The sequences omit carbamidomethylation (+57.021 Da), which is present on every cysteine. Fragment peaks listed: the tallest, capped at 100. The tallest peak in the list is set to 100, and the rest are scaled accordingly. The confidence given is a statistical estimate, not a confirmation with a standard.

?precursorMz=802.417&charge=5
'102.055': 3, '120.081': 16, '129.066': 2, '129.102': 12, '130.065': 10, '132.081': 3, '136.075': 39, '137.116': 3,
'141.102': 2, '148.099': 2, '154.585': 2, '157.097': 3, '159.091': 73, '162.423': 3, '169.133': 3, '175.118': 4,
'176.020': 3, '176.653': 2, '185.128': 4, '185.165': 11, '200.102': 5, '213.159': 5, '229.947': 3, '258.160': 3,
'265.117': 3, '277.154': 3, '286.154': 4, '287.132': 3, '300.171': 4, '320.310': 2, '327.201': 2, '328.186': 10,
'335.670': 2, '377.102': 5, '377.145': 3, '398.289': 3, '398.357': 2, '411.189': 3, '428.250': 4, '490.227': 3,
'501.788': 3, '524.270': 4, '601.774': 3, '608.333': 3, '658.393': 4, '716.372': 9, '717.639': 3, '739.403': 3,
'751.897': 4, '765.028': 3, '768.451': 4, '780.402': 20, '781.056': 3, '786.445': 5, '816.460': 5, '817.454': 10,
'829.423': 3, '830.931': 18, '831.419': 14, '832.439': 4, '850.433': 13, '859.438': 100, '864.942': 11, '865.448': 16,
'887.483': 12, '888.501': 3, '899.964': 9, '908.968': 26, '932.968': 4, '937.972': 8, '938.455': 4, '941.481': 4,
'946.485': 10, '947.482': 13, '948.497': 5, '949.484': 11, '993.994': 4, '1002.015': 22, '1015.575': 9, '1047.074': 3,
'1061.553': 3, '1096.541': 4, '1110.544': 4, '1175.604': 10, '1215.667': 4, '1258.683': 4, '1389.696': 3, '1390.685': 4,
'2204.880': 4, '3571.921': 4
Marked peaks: y17 2+ 859.438; W immonium 159.091; Y immonium 136.075; y18 2+ 908.968; y19 2+ 1002.015; y15 2+ 780.402; y16 2+ 830.931; F immonium 120.081; b18 2+ isotope 865.448; y17-H2O 2+ 850.433; y8 887.483; internal-VG-CO 129.102; b18 2+ 864.942; internal-VL-CO 185.165; b19 2+ 946.485; y22 2+ 1175.604; y9 1015.575; y18-H2O 2+ 899.964; y13 2+ 716.372; b19-NH3 2+ 937.972; y7 786.445; internal-VL 213.159; b3 200.102; internal-AL 185.128; internal-WV 286.154; y14 2+ 751.897; y7-H2O 768.451; y1 175.118; y5 658.393; y11 1215.667; internal-LW 300.171; internal-WV-CO 258.160; b17 2+ 829.423; y11 2+ 608.333; E immonium 102.055; internal-VG 157.097; internal-PSAAY 490.227; internal-YL 277.154; internal-GTGA 287.132; internal-KTP 327.201; b2 129.066
Interpretation: AGALNSNDAFVLKTPSAAYLWVGTGASEAEKTGAQELLR via the M+1 peak 90%
Modified residues: none
Molecular formula: C177H280N48O58
Matched intensity: 71%
Backbone bonds with an ion: 18 of 38
Protein: Gelsolin (GSN, P06396)
Location: 585-623
Precursor neutral mass: 4007.049 Da (M+1 peak)

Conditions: Organism(s): Homo sapiens. Cleavage enzyme: trypsin. The method of fragmentation was HCD.